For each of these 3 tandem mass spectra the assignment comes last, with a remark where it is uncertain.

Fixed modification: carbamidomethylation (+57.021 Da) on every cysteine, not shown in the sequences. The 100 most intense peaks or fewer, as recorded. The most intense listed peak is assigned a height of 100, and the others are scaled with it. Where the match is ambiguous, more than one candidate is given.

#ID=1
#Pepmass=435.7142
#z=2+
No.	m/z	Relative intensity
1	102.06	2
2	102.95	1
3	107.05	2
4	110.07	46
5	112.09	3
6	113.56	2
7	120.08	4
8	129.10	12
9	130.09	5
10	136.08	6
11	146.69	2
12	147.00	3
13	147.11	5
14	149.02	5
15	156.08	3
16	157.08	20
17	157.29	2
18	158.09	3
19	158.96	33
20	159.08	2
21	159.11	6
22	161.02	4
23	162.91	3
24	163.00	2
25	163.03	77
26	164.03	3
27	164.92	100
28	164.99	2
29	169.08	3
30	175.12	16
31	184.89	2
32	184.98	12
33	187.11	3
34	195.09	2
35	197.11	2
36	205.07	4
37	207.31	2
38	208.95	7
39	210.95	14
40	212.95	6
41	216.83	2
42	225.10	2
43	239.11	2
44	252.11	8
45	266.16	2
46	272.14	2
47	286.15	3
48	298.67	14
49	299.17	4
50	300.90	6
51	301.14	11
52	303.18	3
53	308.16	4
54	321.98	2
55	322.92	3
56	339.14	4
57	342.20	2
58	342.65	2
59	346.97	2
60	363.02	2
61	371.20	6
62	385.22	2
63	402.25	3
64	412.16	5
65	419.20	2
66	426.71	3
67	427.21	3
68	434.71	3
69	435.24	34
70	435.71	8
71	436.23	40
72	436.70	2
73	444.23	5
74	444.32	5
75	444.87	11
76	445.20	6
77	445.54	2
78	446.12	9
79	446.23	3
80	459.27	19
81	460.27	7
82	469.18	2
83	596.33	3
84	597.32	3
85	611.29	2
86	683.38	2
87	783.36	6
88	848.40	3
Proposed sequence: unassigned

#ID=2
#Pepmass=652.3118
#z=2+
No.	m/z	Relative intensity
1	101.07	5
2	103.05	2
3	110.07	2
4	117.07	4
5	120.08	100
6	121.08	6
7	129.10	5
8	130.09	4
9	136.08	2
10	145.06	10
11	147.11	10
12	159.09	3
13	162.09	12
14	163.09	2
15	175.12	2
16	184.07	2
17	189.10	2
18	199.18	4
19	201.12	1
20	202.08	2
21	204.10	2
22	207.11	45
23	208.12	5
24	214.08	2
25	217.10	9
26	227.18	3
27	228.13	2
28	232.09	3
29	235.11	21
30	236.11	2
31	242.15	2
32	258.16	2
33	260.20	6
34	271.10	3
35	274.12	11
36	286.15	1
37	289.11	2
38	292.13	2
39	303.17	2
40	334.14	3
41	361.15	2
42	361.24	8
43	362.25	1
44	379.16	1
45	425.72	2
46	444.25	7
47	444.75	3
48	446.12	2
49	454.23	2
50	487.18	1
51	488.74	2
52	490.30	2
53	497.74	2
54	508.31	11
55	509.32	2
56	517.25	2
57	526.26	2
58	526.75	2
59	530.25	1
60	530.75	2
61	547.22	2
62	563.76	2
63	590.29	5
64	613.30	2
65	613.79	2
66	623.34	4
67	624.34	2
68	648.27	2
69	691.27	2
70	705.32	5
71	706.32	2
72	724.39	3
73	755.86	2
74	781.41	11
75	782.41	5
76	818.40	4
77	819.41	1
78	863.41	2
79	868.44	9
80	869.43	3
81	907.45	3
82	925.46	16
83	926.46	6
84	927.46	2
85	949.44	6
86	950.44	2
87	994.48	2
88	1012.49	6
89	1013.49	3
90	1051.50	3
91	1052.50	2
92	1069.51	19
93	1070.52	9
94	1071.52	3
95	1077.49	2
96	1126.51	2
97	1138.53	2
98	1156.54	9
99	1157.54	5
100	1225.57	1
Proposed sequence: no peptide assigned

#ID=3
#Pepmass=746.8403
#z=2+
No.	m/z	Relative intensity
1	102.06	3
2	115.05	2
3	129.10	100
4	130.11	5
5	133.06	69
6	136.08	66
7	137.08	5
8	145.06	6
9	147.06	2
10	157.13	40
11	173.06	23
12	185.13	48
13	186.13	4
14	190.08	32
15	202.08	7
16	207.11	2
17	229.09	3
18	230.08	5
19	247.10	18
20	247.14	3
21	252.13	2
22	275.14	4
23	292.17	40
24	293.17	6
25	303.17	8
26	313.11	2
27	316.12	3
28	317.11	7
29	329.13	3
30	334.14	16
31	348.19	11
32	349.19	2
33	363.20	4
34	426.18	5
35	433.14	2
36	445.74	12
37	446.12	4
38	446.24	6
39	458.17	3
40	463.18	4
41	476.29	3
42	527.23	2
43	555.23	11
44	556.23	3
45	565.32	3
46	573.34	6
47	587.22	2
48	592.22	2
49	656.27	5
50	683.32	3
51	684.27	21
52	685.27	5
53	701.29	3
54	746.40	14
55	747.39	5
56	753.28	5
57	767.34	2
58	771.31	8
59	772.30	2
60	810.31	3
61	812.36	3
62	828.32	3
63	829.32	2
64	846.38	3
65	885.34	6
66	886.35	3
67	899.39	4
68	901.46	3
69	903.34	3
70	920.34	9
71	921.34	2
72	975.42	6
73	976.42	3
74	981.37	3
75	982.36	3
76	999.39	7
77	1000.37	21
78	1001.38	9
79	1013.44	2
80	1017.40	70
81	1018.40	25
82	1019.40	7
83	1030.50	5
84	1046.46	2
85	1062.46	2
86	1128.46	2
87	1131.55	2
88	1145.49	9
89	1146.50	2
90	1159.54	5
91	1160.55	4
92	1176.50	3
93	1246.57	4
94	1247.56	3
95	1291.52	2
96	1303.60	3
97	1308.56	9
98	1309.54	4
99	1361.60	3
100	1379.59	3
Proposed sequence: unassigned

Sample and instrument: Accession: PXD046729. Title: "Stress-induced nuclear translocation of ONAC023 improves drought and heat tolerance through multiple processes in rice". Species of origin: Oryza sativa. The study asks how the rice NAC transcription factor ONAC023 is moved into the nucleus under drought and heat stress. Anti-FLAG immunoprecipitation followed by mass spectrometry was done on seedlings of a line overexpressing FLAG-tagged ONAC023 and on wild-type seedlings, after drought or heat stress, in two repeats, to find interacting proteins. Seedlings crosslinked with EGS and formaldehyde, proteins extracted and immunoprecipitated with anti-FLAG magnetic beads, eluted, briefly run on SDS-PAGE, in-gel trypsin digestion; LC-MS/MS on Orbitrap Velos Pro. Sample details: strain: Zhonghua 11 (japonica); material: seedlings; extract: anti-FLAG immunoprecipitation, in-gel trypsin digest. The peptides were measured on LTQ Orbitrap Velos. Expect fragment mass errors of up to 0.5 m/z.